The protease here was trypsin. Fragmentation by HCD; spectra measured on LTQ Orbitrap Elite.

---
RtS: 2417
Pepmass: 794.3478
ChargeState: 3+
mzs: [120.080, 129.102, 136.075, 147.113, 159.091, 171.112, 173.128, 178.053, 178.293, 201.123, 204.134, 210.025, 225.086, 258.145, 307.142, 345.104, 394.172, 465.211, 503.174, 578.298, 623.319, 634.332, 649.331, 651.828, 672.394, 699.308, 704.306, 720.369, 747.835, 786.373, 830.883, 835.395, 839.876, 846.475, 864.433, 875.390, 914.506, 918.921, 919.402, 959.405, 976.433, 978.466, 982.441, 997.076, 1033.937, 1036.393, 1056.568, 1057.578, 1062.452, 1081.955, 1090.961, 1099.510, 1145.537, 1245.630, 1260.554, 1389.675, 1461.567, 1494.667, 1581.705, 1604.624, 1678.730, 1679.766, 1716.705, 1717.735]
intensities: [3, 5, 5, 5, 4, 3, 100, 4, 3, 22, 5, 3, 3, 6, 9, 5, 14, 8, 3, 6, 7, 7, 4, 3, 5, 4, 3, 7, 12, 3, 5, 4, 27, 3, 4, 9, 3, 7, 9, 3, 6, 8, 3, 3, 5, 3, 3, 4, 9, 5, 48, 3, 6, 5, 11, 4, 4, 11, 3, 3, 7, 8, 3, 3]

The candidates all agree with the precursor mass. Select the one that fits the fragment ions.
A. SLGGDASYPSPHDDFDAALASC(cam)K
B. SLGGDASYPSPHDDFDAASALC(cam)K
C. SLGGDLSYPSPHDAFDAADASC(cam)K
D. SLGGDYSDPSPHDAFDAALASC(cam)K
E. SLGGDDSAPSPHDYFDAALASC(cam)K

E, that is, SLGGDDSAPSPHDYFDAALASC(cam)K. A count of matched b and y ions gives 14 for A, 12 for B, 11 for C, 14 for D and 24 for E.

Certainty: 99%
What each peak is: 147.11 y1, 307.14 y2, 394.17 y3, 465.21 y4, 578.30 y5, 649.33 y6, 720.37 y7, 835.40 y8, 1145.54 y10, 1260.55 y11, 699.31 y12++, 1494.67 y13, 747.84 y13++, 1581.71 y14, 1678.73 y15, 839.88 y15++, 875.39 y16++, 918.92 y17++, 976.43 y18++, 1033.94 y19++, 1062.45 y20++, 1090.96 y21++, 201.12 b2, 258.15 b3, 129.10 y1-H2O, 830.88 y15-H2O++, 1081.96 y21-H2O++, 173.13 a2, 171.11 int LG, 345.10 int GGDD, 120.08 imm F, 136.08 imm Y